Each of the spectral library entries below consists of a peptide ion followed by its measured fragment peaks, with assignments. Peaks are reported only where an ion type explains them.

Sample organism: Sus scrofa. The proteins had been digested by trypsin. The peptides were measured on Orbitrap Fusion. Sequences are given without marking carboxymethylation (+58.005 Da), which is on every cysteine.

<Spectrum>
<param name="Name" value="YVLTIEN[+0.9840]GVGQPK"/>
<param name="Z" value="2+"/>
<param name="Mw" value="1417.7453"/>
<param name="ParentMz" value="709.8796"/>
<m_z>129.102 136.076 187.144 197.128 215.139 226.155 235.144 243.134 244.166 263.139 296.197 314.207 354.213 372.225 376.224 429.247 449.276 457.267 459.261 471.750 477.271 522.268 528.316 562.362 569.809 572.345 578.815 585.336 590.356 619.340 683.342 700.363 700.875 811.394 829.406 942.489 1025.529 1043.536 1138.606 1156.620</m_z>
<y>34 222 99 31 142 38 900 29 218 707 39 28 20 24 166 117 23 24 318 55 147 19 43 29 60 94 51 253 23 23 24 528 55 153 999 575 36 777 51 627</y>
<assignment>"y1-18" "imm Y" "int. LT-28" "int. LT-18" "int. LT" "y2-18" "a2" "int. IE" "y2" "b2" "int. VLT-18" "int. VLT" "y3-18" "y3" "b3" "y4" "a4" "int. LTIE" "b4-18" "y9^2" "b4" "y10^2" "y5" "a5" "y11-18^2" "b5-18" "y11^2" "y6" "b5" "y12-18^2" "y7-17" "y7" "prec-18^2" "y8-18" "y8" "y9" "y10-18" "y10" "y11-18" "y11"</assignment>
</Spectrum>
Confidence: 99%

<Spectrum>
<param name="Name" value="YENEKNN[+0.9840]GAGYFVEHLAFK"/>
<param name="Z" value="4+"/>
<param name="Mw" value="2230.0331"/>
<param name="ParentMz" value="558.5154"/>
<m_z>244.093 265.118 293.113 294.182 365.219 478.303 495.775 605.817 606.318 615.362 646.983 647.317 669.848 670.348 689.996 690.332 727.362 727.862 744.404 778.338 784.382 784.885 843.471 990.540 1153.597 1210.627 1211.622</m_z>
<y>126 999 469 156 161 173 391 316 321 318 375 515 373 376 119 219 193 201 643 102 174 188 657 594 140 107 122</y>
<assignment>"int. N[+0.9840]GA" "a2" "b2" "y2" "y3" "y4" "y8^2" "y10^2" "y10^2 M+1" "y5" "y17^3" "y17^3 M+1" "y12^2" "y12^2 M+1" "y18^3" "y18^3 M+1" "y13^2" "y13^2 M+1" "y6" "b6" "y14^2" "y14^2 M+1" "y7" "y8" "y9" "y10" "y10 M+1"</assignment>
</Spectrum>
Confidence: 95%

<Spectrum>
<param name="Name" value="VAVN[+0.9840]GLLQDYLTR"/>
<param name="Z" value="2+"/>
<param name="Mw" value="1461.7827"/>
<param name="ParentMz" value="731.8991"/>
<m_z>136.075 143.117 171.112 175.118 242.149 270.181 276.166 286.140 343.159 357.214 385.207 389.249 399.222 442.231 539.793 552.315 555.320 597.316 646.847 667.341 795.400 908.484 1021.568 1078.589 1175.600 1176.609 1193.617 1274.665 1292.686 1363.717</m_z>
<y>78 231 355 100 38 81 59 106 41 32 64 84 51 30 30 148 33 94 541 228 482 559 165 221 48 53 999 39 160 47</y>
<assignment>"imm Y" "a2" "b2" "y1" "int. LQ" "b3" "y2" "int. AVN[+0.9840]" "int. AVN[+0.9840]G" "a4" "b4" "y3" "int. N[+0.9840]GLL" "b5" "y9^2" "y4" "b6" "y10^2" "y11^2" "y5" "y6" "y7" "y8" "y9" "y10-18" "y10-18 M+1" "y10" "y11-18" "y11" "y12"</assignment>
</Spectrum>
Confidence: 99%